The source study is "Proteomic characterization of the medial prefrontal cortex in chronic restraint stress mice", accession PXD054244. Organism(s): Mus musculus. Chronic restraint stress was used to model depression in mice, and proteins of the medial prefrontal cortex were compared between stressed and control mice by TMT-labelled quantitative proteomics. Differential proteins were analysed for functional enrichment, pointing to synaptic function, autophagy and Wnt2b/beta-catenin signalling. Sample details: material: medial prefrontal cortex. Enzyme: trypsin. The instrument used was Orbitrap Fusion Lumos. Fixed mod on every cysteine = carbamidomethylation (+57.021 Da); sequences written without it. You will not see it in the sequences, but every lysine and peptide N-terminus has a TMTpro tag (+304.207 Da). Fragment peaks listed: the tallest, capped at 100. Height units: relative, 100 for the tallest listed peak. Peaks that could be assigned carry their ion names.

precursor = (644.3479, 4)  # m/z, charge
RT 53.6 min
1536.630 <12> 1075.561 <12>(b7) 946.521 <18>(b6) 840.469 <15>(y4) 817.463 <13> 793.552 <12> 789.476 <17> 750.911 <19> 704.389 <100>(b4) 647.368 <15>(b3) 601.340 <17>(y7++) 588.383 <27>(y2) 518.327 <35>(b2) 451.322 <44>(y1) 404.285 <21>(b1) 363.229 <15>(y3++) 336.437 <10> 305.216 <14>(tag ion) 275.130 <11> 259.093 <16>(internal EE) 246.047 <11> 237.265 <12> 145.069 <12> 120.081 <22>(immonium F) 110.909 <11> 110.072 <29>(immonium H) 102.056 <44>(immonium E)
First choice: VNEGLEEINAFLTDHHK (confidence 90%)
PTMs: only the fixed ones; Calculated monoisotopic mass: 2573.3735 Da; Precursor mass error: -4.3 ppm; Share of listed intensity explained: 76%; Bond coverage: 11 of 16; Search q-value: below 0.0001; From protein: PI-PLC X domain-containing protein 3 (Plcxd3, Q8BLJ3); Residues: 121-137